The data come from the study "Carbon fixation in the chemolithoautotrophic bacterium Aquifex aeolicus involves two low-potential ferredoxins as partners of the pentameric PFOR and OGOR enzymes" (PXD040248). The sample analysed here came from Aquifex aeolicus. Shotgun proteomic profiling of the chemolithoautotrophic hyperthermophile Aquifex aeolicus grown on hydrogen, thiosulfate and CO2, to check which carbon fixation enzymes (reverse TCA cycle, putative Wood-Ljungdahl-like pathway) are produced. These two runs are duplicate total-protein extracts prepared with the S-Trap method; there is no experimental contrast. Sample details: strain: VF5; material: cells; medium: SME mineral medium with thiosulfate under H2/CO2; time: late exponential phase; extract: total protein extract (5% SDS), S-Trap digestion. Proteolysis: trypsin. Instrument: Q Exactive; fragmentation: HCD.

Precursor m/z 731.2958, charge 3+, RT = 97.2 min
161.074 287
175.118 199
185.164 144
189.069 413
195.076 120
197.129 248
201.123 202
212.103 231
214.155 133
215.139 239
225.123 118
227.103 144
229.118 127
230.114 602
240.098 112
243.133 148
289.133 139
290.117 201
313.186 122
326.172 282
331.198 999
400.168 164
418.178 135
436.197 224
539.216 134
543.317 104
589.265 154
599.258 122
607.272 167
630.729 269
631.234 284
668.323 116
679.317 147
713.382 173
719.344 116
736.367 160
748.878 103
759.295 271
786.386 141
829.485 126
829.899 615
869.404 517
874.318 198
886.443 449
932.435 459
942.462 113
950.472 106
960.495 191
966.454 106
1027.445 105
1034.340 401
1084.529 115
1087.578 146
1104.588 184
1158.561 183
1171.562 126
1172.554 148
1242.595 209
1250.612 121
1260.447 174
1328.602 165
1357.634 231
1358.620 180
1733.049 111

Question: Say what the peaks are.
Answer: 175.118 -> y1, 436.197 -> y3, 589.265 -> b5-H2O, 599.258 -> y4, 607.272 -> b5, 630.729 -> y9 2+, 631.234 -> y9 2+ isotope, 759.295 -> y5, 874.318 -> y6, 932.435 -> b8, 1034.340 -> y7, 1260.447 -> y9

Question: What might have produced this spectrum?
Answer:
* KEDFSPLDPEC[Carbamidomethyl]DC[Carbamidomethyl]YTC[Carbamidomethyl]R | confident

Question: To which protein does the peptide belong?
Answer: Queuine tRNA-ribosyltransferase (tgt, O67331), residues 301 to 317.

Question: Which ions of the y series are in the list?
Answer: y1, y3, y4, y5, y6, y7 and y9.

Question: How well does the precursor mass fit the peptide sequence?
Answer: The m/z should be 731.2958 in theory, so the error is 0.0 ppm.

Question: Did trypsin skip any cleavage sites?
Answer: The chain stayed uncut after K1, which makes 1.